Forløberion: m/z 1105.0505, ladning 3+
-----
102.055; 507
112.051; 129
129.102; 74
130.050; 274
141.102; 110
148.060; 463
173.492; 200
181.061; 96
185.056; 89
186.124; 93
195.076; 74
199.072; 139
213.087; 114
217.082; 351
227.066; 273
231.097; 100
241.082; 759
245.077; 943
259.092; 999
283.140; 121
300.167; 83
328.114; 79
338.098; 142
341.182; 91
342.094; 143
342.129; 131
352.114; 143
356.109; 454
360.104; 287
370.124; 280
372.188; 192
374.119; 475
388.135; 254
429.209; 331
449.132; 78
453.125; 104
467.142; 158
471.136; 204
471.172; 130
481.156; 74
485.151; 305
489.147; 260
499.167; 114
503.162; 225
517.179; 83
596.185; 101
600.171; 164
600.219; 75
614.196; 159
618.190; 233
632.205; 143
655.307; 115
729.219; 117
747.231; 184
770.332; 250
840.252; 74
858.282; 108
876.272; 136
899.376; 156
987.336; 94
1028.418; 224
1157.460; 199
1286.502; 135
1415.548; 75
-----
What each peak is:
- 259.092: y2-H2O
- 102.055: Imm-E
- 374.119: y3-H2O
- 148.060: y1
- 429.209: b3
- 360.104: internal-DED
- 370.124: internal-EEE-H2O
- 130.050: y1-H2O
- 489.147: internal-EDED
- 388.135: internal-EEE
- 770.332: b6
- 618.190: y5-H2O
- 503.162: y4-H2O
- 1028.418: b8
- 1157.460: b9
- 747.231: y6-H2O
- 899.376: b7
- 342.094: internal-DED-H2O
- 876.272: y7-H2O
- 1286.502: b10
- 342.129: internal-PED
- 471.172: internal-EPED
- 283.140: b2-NH3
- 655.307: b5
- 186.124: b1
- 517.179: internal-EEEE
- 300.167: b2
- 600.219: internal-PEDEE
- 1415.548: b11
ID: [Carbamidomethyl]-KNEPEDEEEEEEEEDEDEEEEDEDEE
Confidence: 0.35
Next best: K[Carbamidomethyl]NEPEDEEEEEEEEDEDEEEEDEDEE - 0.05
Neutral mass: 3312.130 Da

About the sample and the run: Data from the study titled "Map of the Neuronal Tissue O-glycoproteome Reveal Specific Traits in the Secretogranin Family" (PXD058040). The material is from Homo sapiens. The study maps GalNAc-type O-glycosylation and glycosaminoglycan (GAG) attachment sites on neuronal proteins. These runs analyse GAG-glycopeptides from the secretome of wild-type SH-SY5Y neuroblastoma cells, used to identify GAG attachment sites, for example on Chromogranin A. Experimental condition: strain: SH-SY5Y; material: conditioned culture medium (secretome); genotype: wild type; medium: serum-free RPMI. The proteins had been digested by trypsin. Spectra were recorded on Orbitrap Fusion using HCD fragmentation.